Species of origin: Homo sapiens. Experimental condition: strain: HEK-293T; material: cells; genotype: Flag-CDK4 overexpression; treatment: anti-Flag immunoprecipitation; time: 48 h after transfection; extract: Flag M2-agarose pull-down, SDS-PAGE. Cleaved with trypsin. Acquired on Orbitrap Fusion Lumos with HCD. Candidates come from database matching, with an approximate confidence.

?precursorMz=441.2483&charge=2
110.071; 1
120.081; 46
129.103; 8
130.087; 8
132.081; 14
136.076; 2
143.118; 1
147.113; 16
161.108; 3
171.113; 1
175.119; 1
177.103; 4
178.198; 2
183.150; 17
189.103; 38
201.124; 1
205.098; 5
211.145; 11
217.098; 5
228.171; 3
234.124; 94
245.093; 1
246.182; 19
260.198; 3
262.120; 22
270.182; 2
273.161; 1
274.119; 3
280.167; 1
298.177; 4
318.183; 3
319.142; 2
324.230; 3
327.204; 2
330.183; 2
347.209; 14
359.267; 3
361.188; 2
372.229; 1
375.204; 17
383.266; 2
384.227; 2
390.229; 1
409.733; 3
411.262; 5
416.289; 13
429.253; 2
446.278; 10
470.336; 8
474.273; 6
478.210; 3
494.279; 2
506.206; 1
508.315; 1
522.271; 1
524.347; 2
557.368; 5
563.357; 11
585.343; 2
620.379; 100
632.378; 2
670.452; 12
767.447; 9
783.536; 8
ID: [+57.0215]-GFGFGLVK
Estimated confidence: 0.80
Measured neutral mass: 880.482 Da
Matched peaks:
110.071; 1 [?]
120.081; 46 [immonium F]
129.103; 8 [y_1-H2O]
130.087; 8 [y_1-NH3]
132.081; 14 [?]
136.076; 2 [?]
143.118; 1 [internal-GL-CO]
147.113; 16 [y_1]
161.108; 3 [?]
171.113; 1 [internal-GL]
175.119; 1 [?]
177.103; 4 [internal-FG-CO]
178.198; 2 [?]
183.150; 17 [?]
189.103; 38 [?]
201.124; 1 [?]
205.098; 5 [internal-FG]
211.145; 11 [?]
217.098; 5 [?]
228.171; 3 [y_2-H2O]
234.124; 94 [a_2]
245.093; 1 [?]
246.182; 19 [y_2]
260.198; 3 [?]
262.120; 22 [b_2]
270.182; 2 [internal-GLV]
273.161; 1 [?]
274.119; 3 [?]
280.167; 1 [?]
298.177; 4 [?]
318.183; 3 [internal-FGL]
319.142; 2 [b_3]
324.230; 3 [?]
327.204; 2 [?]
330.183; 2 [?]
347.209; 14 [?]
359.267; 3 [y_3]
361.188; 2 [?]
372.229; 1 [?]
375.204; 17 [internal-GFGL]
383.266; 2 [?]
384.227; 2 [y_7++]
390.229; 1 [?]
409.733; 3 [?]
411.262; 5 [?]
416.289; 13 [y_4]
429.253; 2 [?]
446.278; 10 [?]
470.336; 8 [?]
474.273; 6 [?]
478.210; 3 [?]
494.279; 2 [?]
506.206; 1 [?]
508.315; 1 [?]
522.271; 1 [?]
524.347; 2 [?]
557.368; 5 [?]
563.357; 11 [y_5]
585.343; 2 [?]
620.379; 100 [y_6]
632.378; 2 [?]
670.452; 12 [?]
767.447; 9 [y_7]
783.536; 8 [?]